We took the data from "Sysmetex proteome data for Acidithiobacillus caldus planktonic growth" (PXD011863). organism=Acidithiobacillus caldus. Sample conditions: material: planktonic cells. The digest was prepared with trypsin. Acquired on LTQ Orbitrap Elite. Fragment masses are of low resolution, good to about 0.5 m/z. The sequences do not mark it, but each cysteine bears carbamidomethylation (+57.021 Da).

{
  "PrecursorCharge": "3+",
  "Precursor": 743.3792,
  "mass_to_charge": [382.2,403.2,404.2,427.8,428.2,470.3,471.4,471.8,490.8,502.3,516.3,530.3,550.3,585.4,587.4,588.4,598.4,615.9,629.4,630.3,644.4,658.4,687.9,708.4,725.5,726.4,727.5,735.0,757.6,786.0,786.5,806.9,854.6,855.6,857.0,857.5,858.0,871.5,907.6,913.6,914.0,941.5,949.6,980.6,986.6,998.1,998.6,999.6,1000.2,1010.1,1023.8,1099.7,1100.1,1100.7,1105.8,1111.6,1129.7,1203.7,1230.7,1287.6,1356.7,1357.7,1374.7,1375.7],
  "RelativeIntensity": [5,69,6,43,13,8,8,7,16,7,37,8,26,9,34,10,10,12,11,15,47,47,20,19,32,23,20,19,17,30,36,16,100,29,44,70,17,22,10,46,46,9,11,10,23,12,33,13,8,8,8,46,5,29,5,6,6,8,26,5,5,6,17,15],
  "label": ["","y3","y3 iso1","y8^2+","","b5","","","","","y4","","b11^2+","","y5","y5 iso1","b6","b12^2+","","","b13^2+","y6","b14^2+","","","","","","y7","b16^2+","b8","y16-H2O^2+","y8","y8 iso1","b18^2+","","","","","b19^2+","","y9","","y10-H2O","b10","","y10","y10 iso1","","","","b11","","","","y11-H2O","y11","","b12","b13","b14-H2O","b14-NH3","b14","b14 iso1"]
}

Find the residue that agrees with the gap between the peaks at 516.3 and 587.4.
The gap amounts to 71.1; the matching residue is alanine (A) at residue mass 71.0.

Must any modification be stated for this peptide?
The answer is no.

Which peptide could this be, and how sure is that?
LGDLAQGMEALMGSPVAALPMR - 0.99